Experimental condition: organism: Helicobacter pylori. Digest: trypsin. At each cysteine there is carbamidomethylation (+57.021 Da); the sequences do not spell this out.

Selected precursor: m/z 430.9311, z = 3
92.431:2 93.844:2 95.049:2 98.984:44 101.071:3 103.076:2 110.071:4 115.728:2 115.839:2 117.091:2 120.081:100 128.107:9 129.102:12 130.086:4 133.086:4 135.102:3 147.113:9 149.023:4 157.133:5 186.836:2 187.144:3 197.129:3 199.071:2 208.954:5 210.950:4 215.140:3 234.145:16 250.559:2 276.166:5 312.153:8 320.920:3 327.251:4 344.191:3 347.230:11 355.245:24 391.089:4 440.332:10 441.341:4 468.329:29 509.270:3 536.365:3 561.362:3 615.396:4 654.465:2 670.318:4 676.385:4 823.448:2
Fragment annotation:
147.113 y1
234.145 y2
347.230 y3
561.362 y5
676.385 y6
823.448 y7
355.245 b3
468.329 b4
615.396 b5
129.102 y1-H2O
130.086 y1-NH3
120.081 b2-NH3²⁺
327.251 a3
440.332 a4
187.144 int. TL-CO
197.129 int. TL-H2O
215.140 int. TL
Suggested sequence: RVVLFDTLISK
Reliability: uncertain
Alternative assignments: RVVLFDTLLSK, uncertain
The sequence fits with Ile and with Leu.
Precursor neutral mass: 1289.771 Da